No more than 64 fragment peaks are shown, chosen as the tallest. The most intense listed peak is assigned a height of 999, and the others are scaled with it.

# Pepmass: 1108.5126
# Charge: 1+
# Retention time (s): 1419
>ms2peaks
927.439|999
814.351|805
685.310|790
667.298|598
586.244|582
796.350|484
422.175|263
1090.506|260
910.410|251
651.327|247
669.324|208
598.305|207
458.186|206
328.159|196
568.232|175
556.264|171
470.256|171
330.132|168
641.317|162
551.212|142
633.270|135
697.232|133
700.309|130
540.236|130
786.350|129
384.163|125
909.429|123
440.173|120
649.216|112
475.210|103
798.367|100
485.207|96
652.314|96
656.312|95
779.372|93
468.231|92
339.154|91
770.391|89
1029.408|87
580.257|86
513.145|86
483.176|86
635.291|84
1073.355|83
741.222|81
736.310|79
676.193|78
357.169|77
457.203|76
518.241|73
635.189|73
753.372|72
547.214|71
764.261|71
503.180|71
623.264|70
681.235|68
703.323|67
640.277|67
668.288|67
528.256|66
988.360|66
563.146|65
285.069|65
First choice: EEAQQVELY (almost certain)
Theoretical neutral mass: 1107.5084 Da | Share of listed intensity explained: 59% | Cleavages seen: 6 of 8 | Source protein: UDP-N-acetylhexosamine pyrophosphorylase (UAP1, Q16222) | Position in protein: 26-34 | Stretches of unproven order: E1-A3
Matched peaks:
651.327 y5
330.132 b3
458.186 b4
586.244 b5
685.310 b6
814.351 b7
927.439 b8
440.173 b4-H2O
568.232 b5-H2O
667.298 b6-H2O
668.288 b6-NH3
796.350 b7-H2O
909.429 b8-H2O
910.410 b8-NH3
786.350 a7
1090.506 prec-H2O
328.159 int. AQQ
357.169 int. QVE
457.203 int. EAQQ
470.256 int. QVEL

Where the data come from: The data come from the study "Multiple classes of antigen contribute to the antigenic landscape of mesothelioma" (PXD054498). This sample is of Homo sapiens origin. The sample: material: pleural effusion cells; clinical group: epithelioid malignant pleural mesothelioma; extract: HLA class I peptides (W6/32 immunoprecipitation). Protease: none. The mass spectrometer was Bruker Daltonics timsTOF series.